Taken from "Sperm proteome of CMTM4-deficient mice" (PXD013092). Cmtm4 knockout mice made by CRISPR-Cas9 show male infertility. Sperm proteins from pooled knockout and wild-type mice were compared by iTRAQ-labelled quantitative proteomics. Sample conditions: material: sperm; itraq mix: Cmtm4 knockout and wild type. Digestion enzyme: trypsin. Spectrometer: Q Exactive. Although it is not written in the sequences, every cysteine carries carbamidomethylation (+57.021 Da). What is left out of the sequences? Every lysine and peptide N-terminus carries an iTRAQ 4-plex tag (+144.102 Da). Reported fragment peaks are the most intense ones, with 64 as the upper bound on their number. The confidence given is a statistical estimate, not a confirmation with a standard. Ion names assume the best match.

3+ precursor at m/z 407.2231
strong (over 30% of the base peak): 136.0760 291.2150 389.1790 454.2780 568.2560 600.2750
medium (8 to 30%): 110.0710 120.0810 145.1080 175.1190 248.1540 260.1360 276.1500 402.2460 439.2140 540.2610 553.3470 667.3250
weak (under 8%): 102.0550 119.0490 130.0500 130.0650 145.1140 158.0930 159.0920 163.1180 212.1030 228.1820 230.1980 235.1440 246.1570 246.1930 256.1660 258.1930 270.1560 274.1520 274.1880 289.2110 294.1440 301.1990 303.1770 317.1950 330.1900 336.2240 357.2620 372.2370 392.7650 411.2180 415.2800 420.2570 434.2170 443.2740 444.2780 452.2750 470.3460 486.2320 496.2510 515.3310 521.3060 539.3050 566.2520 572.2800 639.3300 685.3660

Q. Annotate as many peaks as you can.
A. 291.2150 -> y1; 454.2780 -> y2; 568.2560 -> b3; 136.0760 -> immonium Y; 145.1080 -> tag ion; 276.1500 -> b1; 540.2610 -> a3; 439.2140 -> b2; 667.3250 -> b4; 553.3470 -> y3; 248.1540 -> a1; 102.0550 -> immonium E; 639.3300 -> a4; 411.2180 -> a2; 274.1880 -> y1-NH3

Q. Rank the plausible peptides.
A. MYEVVYK
Chance of being right: 0.90

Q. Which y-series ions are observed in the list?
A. y1, y2 and y3.

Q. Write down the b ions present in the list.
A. b1, b2, b3 and b4.

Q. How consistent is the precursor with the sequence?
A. m/z (calc) = 407.2260; error = -7.2 ppm.

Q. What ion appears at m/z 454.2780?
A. The annotation at m/z 454.2780 is y2, which stands for the last 2 residues (YK), charge 1+.